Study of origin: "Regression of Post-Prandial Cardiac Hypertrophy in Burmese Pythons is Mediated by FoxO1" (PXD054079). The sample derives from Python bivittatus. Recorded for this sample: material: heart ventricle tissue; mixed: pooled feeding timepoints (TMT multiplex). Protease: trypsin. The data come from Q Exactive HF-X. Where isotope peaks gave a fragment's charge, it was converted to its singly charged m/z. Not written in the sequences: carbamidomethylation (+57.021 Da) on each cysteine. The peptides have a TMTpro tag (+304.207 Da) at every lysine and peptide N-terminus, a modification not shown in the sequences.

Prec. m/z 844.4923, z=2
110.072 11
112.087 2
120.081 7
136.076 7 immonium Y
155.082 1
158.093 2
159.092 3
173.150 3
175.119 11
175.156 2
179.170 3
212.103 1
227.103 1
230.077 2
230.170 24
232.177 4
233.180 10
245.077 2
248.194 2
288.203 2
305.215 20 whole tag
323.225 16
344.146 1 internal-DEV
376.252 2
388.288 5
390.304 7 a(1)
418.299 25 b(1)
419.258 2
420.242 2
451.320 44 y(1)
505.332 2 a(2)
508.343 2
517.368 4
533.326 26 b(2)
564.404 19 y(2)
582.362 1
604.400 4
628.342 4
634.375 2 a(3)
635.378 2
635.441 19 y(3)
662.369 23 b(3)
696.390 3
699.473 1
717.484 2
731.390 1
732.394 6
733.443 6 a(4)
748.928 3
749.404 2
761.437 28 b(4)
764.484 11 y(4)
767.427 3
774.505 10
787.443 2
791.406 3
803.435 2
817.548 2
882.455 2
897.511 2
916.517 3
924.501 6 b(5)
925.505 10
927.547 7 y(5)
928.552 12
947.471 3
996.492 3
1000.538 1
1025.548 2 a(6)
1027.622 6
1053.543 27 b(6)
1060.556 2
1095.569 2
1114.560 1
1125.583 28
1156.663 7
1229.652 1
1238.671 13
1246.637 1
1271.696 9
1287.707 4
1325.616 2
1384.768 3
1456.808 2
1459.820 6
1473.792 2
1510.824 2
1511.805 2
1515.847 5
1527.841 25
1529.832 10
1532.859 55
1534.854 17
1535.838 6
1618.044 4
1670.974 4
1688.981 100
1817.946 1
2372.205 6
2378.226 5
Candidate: LDEVYEALK (firm)
Modifications: only the fixed ones
Formula: C65[13C]14H128N12[15N]4O23
Calculated mass: 1686.9689 Da
Mass error: +0.7 ppm
Backbone bonds with an ion: 8 of 8
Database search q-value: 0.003
From protein: Rho family-interacting cell polarization regulator 1 (RIPOR1, A0A9F2RB80)
Species: Python bivittatus